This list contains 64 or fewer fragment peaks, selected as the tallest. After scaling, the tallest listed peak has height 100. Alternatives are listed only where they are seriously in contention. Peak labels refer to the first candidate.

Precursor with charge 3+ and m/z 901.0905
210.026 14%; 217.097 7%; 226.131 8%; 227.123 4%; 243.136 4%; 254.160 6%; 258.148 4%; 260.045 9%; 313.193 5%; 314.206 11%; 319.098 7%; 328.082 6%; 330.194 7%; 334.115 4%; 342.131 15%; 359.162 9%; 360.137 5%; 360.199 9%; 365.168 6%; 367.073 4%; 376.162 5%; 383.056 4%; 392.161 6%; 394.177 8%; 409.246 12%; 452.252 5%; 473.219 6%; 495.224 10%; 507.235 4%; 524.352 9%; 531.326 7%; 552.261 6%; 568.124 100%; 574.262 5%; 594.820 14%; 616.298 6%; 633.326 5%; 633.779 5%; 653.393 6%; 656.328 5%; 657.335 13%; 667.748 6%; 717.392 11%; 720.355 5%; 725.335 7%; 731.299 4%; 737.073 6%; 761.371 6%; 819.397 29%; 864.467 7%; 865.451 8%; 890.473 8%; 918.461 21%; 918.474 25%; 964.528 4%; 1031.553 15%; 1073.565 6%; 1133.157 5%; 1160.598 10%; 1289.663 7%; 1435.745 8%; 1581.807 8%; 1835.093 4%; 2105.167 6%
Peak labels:
657.335 → y5
360.137 → b3 +(+42.01)-STE
473.219 → b4 +I
731.299 → b6 +EE
254.160 → y2-H2O
342.131 → b3-H2O
Match: (+42.01)-STEIEEATNAVNNLSINDSEQQPR - tentative, 60%

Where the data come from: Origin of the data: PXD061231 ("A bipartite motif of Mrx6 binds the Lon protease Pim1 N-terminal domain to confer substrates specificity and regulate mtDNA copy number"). In terms of species, the sample is from Saccharomyces cerevisiae. Recorded for this sample: material: mitochondria. The digest was prepared with trypsin. These spectra were measured on impact II. Fragment peaks have been charge-reduced to 1+ wherever their charge could be determined.